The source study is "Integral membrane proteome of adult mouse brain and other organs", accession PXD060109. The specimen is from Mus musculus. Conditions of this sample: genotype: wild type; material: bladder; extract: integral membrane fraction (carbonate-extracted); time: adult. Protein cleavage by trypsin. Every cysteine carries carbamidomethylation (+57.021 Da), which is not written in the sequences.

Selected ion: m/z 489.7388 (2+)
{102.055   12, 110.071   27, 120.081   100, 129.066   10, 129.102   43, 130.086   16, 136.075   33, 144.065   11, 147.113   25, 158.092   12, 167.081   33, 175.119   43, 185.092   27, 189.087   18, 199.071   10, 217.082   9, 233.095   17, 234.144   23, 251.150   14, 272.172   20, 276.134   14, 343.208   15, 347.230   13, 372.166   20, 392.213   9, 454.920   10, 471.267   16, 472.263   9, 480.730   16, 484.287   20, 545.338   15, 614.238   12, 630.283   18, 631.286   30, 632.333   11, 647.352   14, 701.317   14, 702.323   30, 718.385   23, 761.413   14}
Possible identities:
  EMAYHLSK (prob. 99%)
Mods: none
Molecular formula: C43H67N11O13S
Share of listed intensity explained: 38%
Source protein: 11-beta-hydroxysteroid dehydrogenase 1 (Hsd11b1, P50172)
Taxon: Mus musculus
Order not shown by the fragments: E1-M2
Peak assignments:
- 129.10: y1-H2O
- 136.08: imm(Y)
- 110.07: imm(H)
- 147.11: y1
- 718.39: y6
- 234.14: y2
- 484.29: y4
- 372.17: int(AYH)
- 233.10: a2
- 480.73: precursor-H2O 2+
- 130.09: y1-NH3
- 647.35: y5
- 347.23: y3
- 614.24: b5-H2O
- 102.06: a1